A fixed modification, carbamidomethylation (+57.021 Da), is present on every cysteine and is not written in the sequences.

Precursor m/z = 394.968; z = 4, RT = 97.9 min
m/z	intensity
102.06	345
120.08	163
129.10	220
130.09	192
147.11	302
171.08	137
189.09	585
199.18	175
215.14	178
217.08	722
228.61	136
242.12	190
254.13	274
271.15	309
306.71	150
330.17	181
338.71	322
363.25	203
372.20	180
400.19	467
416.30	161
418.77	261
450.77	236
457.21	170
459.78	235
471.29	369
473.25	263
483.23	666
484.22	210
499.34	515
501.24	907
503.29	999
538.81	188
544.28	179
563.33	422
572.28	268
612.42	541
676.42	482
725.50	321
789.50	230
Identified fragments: 102.06 is immonium E, 129.10 is y1-H2O, 130.09 is y1-NH3, 147.11 is y1, 189.09 is internal SE-CO, 217.08 is internal SE, 242.12 is b4-H2O(2+), 254.13 is b2-NH3, 271.15 is b2, 306.71 is y5-CH4SO(2+), 330.17 is internal SEL, 338.71 is y5(2+), 372.20 is a3, 400.19 is b3, 416.30 is y3, 450.77 is y7-H2O(2+), 459.78 is y7(2+), 471.29 is y8-CH4SO(2+), 473.25 is a4, 483.23 is b4-H2O, 499.34 is y4-CH4SO, 501.24 is b4, 503.29 is y8(2+), 538.81 is y9(2+), 544.28 is a5, 563.33 is y4, 572.28 is b5, 612.42 is y5-CH4SO, 676.42 is y5, 725.50 is y6-CH4SO, 789.50 is y6
Top candidate: NRETASELLM(+15.99)RLK (confidence 99%)
Mods: oxidation on M10
Chemical formula: C65H117N21O22S
Theoretical neutral mass: 1575.8403 Da
Protein match: Spectrin beta chain, non-erythrocytic 1 (SPTBN1, Q01082)
Position in protein: 1260-1272
Protein's organism: Homo sapiens
Observed mass: 1575.843 Da

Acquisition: Source organism: Homo sapiens. Experimental condition: method: Q Exactive, LC-MS/MS. Cleaved with trypsin. The fragments were produced by HCD.